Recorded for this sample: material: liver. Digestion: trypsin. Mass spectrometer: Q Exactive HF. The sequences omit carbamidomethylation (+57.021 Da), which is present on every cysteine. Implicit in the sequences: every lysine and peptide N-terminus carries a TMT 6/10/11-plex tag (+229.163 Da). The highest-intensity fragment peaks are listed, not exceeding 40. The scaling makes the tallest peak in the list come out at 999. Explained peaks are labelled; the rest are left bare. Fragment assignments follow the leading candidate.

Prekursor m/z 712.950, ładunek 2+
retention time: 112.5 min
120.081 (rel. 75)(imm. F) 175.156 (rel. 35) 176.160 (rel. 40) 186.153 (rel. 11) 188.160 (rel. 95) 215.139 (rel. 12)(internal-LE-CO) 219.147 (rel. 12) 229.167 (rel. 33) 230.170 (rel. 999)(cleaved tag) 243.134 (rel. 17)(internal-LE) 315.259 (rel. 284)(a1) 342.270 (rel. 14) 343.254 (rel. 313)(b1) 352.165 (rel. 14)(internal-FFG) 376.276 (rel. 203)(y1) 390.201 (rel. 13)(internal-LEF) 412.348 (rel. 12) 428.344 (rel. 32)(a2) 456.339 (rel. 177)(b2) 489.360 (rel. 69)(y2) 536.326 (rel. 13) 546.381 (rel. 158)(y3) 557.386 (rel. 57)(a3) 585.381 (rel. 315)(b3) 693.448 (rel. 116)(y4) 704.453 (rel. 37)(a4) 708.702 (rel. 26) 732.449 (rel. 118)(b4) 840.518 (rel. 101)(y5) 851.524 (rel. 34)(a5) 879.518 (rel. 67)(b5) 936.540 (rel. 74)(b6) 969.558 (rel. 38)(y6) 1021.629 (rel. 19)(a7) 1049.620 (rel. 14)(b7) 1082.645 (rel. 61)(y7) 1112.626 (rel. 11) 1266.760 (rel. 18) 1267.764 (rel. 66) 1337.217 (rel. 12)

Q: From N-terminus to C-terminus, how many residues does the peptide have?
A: 8 residues long.

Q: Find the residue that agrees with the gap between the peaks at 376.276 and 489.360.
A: The residue matching the gap of 113.084 is leucine or isoleucine (L/I), residue mass 113.084.

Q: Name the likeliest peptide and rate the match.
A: ILEFFGLK
Posterior probability: 99%

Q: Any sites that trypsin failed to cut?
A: Count: 0.

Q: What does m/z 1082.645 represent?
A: m/z 1082.645 is labelled y7, which refers to the last 7 residues (LEFFGLK), charge 1+.

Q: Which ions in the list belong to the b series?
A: b1, b2, b3, b4, b5, b6 and b7.

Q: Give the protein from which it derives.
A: Protein disulfide-isomerase (P4hb, P09103), residues 303 to 310.